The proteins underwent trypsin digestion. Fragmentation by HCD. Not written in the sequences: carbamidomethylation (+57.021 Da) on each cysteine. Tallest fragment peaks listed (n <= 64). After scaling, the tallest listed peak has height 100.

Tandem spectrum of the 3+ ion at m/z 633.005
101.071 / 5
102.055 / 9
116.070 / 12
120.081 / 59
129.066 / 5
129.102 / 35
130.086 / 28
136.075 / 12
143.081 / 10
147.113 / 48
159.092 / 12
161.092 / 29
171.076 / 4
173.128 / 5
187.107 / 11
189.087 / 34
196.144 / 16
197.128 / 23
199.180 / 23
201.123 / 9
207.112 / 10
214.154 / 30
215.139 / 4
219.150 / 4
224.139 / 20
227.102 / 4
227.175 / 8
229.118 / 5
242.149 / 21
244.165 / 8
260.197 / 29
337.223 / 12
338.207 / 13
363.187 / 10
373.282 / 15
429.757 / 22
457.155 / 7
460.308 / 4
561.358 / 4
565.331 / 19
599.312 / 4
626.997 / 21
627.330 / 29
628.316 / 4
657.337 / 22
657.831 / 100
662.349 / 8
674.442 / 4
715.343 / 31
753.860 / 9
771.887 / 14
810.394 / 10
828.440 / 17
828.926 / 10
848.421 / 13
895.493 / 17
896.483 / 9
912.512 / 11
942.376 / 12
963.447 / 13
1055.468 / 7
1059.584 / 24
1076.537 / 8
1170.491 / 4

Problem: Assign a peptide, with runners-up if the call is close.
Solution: QLLIDPEDDVRDN(deam)ILK [99%]

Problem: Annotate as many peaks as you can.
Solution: 101.071 a1 | 102.055 imm E | 129.102 y1-H2O | 130.086 y1-NH3 | 147.113 y1 | 199.180 int(LL-CO) | 201.123 int(ID-CO) | 214.154 a2 | 224.139 b2-H2O | 227.102 int(PE) | 227.175 int(LL) | 229.118 int(ID) | 242.149 b2 | 260.197 y2 | 337.223 b3-H2O | 338.207 b3-NH3 | 373.282 y3 | 429.757 y7++ | 457.155 int(DPED) | 565.331 b5-H2O | 626.997 p-H2O+++ | 627.330 p-NH3+++ | 657.831 y11++ | 715.343 y12++ | 753.860 b13-H2O++ | 771.887 y13++ | 810.394 b14-H2O++

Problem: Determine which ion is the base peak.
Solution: At m/z 657.831 the ion is y11++, which denotes the last 11 residues (PEDDVRDNILK), charge 2+.

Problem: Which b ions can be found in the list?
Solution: b2.

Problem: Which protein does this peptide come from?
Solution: Cadherin-2 (CDH2, P19022), residues 757 to 772 (shared; other genes: 1).